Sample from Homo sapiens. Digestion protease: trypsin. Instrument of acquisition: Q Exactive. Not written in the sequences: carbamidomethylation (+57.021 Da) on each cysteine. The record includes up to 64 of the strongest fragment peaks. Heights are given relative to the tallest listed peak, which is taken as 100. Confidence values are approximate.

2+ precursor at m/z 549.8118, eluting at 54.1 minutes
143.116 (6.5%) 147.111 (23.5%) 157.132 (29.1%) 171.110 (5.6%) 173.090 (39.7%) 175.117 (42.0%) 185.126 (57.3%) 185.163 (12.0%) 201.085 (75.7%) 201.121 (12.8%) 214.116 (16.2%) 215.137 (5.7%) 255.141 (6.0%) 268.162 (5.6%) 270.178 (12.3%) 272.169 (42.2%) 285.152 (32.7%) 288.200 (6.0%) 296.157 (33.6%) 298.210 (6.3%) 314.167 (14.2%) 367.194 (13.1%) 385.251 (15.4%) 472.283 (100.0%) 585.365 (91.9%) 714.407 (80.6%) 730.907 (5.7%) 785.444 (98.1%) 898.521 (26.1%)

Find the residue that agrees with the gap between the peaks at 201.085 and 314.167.
The match is leucine or isoleucine (L/I): gap 113.082, residue mass 113.084.

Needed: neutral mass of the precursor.
Neutral mass = 2 × (m/z − 1.00728) = 1097.609 Da.

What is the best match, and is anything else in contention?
{"Q(deam)ALAQ(deam)ISLPR": "98%"}

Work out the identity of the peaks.
AL-CO internal 157.132, a2 173.090, y1 175.117, AL internal 185.126, b2 201.085, IS internal 201.121, y2-NH3 255.141, y2 272.169, b3-H2O 296.157, b3 314.167, b4-H2O 367.194, y3 385.251, y4 472.283, y5 585.365, y6 714.407, y7 785.444, y8 898.521

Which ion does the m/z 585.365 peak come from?
Peak at m/z 585.365, assigned y5: the last 5 residues (ISLPR), charge 1+.

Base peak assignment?
m/z 472.283 represents y4, namely the last 4 residues (SLPR), charge 1+.

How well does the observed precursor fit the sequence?
The calculated m/z comes out at 549.8113, for an error of +0.9 ppm.

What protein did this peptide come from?
Myeloperoxidase (MPO, P05164), residues 692 to 701.